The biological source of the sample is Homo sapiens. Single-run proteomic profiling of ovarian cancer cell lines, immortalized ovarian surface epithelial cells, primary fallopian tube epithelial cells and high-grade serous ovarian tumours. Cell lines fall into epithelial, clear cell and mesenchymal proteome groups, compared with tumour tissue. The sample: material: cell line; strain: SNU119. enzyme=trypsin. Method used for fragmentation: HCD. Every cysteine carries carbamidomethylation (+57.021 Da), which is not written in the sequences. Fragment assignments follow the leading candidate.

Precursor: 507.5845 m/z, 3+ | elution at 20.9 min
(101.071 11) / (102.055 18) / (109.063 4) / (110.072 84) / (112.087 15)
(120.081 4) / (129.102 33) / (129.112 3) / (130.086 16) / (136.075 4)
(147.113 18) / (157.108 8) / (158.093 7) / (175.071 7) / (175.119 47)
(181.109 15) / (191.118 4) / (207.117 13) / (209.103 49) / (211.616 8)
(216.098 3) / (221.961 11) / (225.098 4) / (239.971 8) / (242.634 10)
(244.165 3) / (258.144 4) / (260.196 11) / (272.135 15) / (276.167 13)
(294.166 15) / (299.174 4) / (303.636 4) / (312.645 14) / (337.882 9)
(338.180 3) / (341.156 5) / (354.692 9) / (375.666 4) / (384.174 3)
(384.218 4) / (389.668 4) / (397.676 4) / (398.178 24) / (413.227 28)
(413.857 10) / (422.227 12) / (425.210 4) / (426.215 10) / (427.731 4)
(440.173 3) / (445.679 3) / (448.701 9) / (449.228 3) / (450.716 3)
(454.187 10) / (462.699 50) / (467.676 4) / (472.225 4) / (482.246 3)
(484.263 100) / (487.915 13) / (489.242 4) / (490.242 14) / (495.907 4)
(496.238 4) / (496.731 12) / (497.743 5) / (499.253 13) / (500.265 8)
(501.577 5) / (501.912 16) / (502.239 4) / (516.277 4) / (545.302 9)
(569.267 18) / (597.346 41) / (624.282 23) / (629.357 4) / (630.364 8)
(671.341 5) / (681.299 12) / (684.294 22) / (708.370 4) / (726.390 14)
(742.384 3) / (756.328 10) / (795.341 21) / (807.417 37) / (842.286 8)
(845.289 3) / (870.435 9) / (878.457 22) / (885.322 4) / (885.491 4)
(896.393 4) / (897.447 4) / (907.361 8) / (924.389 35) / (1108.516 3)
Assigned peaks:
175.119 y1
276.167 y2
413.227 y3
207.117 y3(2+)
484.263 y4
242.634 y4(2+)
597.346 y5
299.174 y5(2+)
726.390 y6
897.447 y8
449.228 y8(2+)
294.166 b2
422.227 b3
211.616 b3(2+)
624.282 b5
312.645 b5(2+)
681.299 b6
341.156 b6(2+)
795.341 b7
398.178 b7(2+)
924.389 b8
462.699 b8(2+)
1108.516 b10
157.108 y1-H2O
158.093 y1-NH3
708.370 y6-H2O
354.692 y6-H2O(2+)
497.743 y9-H2O(2+)
303.636 b5-H2O(2+)
389.668 b7-NH3(2+)
907.361 b8-NH3
454.187 b8-NH3(2+)
129.112 a1
896.393 a8
501.577 precursor-H2O(3+)
501.912 precursor-NH3(3+)
181.109 int AH-CO
209.103 int AH
216.098 int QS
101.071 imm Q
102.055 imm E
110.072 imm H
112.087 imm R-NH3
Potential peptides:
#1 RHQSDGNEIAHTR (near certain)
Elemental formula: C60H97N25O22 | Calculated mass: 1519.7240 Da | Precursor error: +5.0 ppm | Cleavages seen: 10 of 12 | Protein: Signal-induced proliferation-associated 1-like protein 1 (SIPA1L1, O43166) | Organism: Homo sapiens | Order taken from the database: R1-H2, S4-D5